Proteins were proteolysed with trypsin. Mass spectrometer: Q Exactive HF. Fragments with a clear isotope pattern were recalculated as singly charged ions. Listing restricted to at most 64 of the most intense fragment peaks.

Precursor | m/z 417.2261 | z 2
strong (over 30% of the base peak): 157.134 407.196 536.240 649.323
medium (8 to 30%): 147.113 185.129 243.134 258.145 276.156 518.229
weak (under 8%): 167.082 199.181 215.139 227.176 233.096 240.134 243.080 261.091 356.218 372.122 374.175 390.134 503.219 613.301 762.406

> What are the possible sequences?
ALIEMEK
Match probability: 99%

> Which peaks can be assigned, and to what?
147.113  y1
276.156  y2
407.196  y3
536.240  y4
649.323  y5
762.406  y6
185.129  b2
258.145  y2-18
518.229  y4-18
157.134  a2
199.181  internal LI-28
215.139  internal IE-28
227.176  internal LI
233.096  internal EM-28
243.080  internal EM-18
243.134  internal IE
261.091  internal EM
356.218  internal LIE
372.122  internal EME-18
374.175  internal IEM
390.134  internal EME
503.219  internal IEME

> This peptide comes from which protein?
Non-POU domain-containing octamer-binding protein (Nono, Q99K48), residues 275 to 281.

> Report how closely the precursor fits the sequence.
Using the theoretical m/z of 417.2255, one obtains an error of +1.4 ppm.

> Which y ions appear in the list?
y1, y2, y3, y4, y5 and y6.

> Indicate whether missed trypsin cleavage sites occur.
There are none.